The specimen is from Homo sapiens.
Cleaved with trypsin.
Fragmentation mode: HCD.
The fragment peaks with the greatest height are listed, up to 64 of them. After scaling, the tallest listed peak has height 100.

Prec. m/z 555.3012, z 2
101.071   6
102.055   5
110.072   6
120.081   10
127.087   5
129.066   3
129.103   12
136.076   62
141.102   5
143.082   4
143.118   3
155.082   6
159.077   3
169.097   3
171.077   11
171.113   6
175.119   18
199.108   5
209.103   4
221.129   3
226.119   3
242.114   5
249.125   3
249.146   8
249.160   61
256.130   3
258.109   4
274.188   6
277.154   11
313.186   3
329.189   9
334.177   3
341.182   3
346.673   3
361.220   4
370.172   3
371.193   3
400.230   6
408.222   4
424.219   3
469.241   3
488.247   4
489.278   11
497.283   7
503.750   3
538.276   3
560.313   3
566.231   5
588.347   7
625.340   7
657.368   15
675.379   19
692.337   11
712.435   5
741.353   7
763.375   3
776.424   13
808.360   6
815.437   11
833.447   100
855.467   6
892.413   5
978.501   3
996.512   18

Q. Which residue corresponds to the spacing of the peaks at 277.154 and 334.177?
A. Gap of 57.023 observed, consistent with residue mass 57.021 for glycine (G).

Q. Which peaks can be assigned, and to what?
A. 175.12 -> y_1 +R | 274.19 -> y_2 +V | 361.22 -> y_3 +S | 489.28 -> y_4 +Q | 588.35 -> y_5 +V | 675.38 -> y_6 +S | 776.42 -> y_7 +T | 833.45 -> y_8 +G | 996.51 -> y_9 +Y | 277.15 -> b_2 +LY | 334.18 -> b_3 +G | 657.37 -> y_6-H2O | 329.19 -> y_6-H2O++ | 815.44 -> y_8-H2O | 408.22 -> y_8-H2O++ | 978.50 -> y_9-H2O | 249.16 -> a_2 | 159.08 -> internal GT | 101.07 -> imm(Q) | 136.08 -> imm(Y)

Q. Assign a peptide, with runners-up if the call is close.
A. LYGTSVQSVR
P(correct): 99%

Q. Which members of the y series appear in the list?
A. y1, y2, y3, y4, y5, y6, y7, y8 and y9.

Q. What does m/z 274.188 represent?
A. m/z 274.188 is due to y_2, that is, the last 2 residues (VR), charge 1+.

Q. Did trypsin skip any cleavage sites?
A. No.